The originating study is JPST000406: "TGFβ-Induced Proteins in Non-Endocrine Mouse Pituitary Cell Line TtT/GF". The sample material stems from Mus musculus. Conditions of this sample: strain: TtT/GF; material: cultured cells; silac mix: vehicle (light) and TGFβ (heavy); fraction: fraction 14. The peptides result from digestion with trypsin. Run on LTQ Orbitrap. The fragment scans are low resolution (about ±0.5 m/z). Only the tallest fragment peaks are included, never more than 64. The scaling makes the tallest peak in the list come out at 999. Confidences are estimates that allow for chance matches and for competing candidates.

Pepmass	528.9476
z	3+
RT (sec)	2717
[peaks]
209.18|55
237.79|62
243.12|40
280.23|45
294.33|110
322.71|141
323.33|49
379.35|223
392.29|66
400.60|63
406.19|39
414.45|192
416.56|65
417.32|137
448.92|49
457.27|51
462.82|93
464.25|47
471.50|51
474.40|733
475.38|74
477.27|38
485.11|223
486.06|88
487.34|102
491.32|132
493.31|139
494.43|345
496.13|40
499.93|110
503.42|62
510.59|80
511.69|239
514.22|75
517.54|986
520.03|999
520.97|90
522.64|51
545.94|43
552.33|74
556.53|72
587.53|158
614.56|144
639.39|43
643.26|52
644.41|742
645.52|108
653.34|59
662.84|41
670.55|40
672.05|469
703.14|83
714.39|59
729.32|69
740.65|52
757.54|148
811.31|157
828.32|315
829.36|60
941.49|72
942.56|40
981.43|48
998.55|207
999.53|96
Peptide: NQDHYAVLGLGHVR(+6.02), 99%
Mods: a heavy SILAC label on R14
Elemental formula: C63[13C]6H107N23O20
Calculated monoisotopic mass: 1583.8264 Da
Cleavages seen: 12 of 13
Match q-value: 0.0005
Observed mass: 1583.821 Da
Residues whose order the peaks leave open: N1-Q2
Marked peaks:
- 280.23: y2
- 417.32: y3
- 209.18: y3^2
- 474.40: y4
- 237.79: y4^2
- 587.53: y5
- 294.33: y5^2
- 644.41: y6
- 322.71: y6^2
- 757.54: y7
- 379.35: y7^2
- 464.25: y9^2
- 545.94: y10^2
- 614.56: y11^2
- 672.05: y12^2
- 243.12: b2
- 729.32: b6
- 828.32: b7
- 941.49: b8
- 471.50: b8^2
- 998.55: b9
- 499.93: b9^2
- 556.53: b10^2
- 653.34: b12^2
- 703.14: b13^2
- 457.27: y4-NH3
- 477.27: b4-H2O
- 475.38: y4+i
- 645.52: y6+i
- 829.36: b7+i
- 942.56: b8+i
- 999.53: b9+i